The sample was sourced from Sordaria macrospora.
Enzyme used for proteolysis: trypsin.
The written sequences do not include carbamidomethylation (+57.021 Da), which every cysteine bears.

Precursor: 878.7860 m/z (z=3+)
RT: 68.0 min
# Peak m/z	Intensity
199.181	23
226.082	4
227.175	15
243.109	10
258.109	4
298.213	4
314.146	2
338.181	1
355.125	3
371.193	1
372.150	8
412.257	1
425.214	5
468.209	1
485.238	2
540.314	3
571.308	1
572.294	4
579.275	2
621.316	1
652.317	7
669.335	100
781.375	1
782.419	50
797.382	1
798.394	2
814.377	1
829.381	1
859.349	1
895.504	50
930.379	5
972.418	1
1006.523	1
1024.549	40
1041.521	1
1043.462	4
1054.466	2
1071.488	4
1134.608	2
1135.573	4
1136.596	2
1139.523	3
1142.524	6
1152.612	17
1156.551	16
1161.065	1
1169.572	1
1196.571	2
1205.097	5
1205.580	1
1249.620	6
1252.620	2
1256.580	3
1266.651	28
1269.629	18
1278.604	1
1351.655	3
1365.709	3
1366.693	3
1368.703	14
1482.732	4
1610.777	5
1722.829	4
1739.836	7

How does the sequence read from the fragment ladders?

The precursor sits at m/z 878.7860 with charge 3+, so the neutral mass is 2633.336 Da.

For the y series, read from the C-terminus and start from water plus a proton (19.018):
y2 338.181: +319.163 = possibly R + Y
y3 425.214: +87.033 = S
y5 669.335: +244.121 = possibly F + P, or L/I + M
y6 782.419: +113.084 = L/I
y7 895.504: +113.085 = L/I
y8 1024.549: +129.045 = E
y9 1152.612: +128.063 = Q
y10 1266.651: +114.039 = N
y11 1365.709: +99.058 = V
Subtract the last y ion from the whole peptide (MH+): 1268.63 = a gap, not read here

The b series is read from the N-terminus and starts from a proton (1.007):
b2 227.175: +226.168 = a mass that would fit L/I + L/I
b3 298.213: +71.038 = A
b4 412.257: +114.044 = N
b5 540.314: +128.057 = Q
b7 798.394: +258.080 = a mass that would fit E + E
b9 1041.521: +243.127 = possibly D + K, or R + S
b10 1156.551: +115.030 = D
b11 1269.629: +113.078 = L/I
b12 1368.703: +99.074 = V
b13 1482.732: +114.029 = N
b14 1610.777: +128.045 = Q
b15 1739.836: +129.059 = E

Together the steps give {226.168}ANQ{258.080}{243.127}DLVNQELL{244.121}S{319.163}, with each open stretch written as its mass. Leu and Ile weigh the same, so both are written L.

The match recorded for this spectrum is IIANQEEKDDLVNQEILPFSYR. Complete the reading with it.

The gap of 226.168 is II, calculated 226.168.
The gap of 258.080 is EE, calculated 258.085.
The gap of 243.127 is KD, calculated 243.122.
The gap of 244.121 is PF, calculated 244.121.
The gap of 319.163 is YR, calculated 319.164.
Peptide mass: 2633.334 Da (calculated).

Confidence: 99%
Fragment ions:
338.181  y_2
425.214  y_3
669.335  y_5
782.419  y_6
895.504  y_7
1024.549  y_8
1152.612  y_9
1266.651  y_10
1365.709  y_11
227.175  b_2
298.213  b_3
412.257  b_4
540.314  b_5
798.394  b_7
1041.521  b_9
1156.551  b_10
1269.629  b_11
1368.703  b_12
1482.732  b_13
1610.777  b_14
1739.836  b_15
652.317  y_5-NH3
1006.523  y_8-H2O
1134.608  y_9-H2O
1135.573  y_9-NH3
1249.620  y_10-NH3
781.375  b_7-NH3
1139.523  b_10-NH3
1252.620  b_11-NH3
1351.655  b_12-NH3
797.382  b_14-NH3 2+
1722.829  b_15-NH3
199.181  a_2
243.109  NQ internal
258.109  QE internal
314.146  ANQ internal
371.193  QEI internal
372.150  NQE internal
485.238  NQEI internal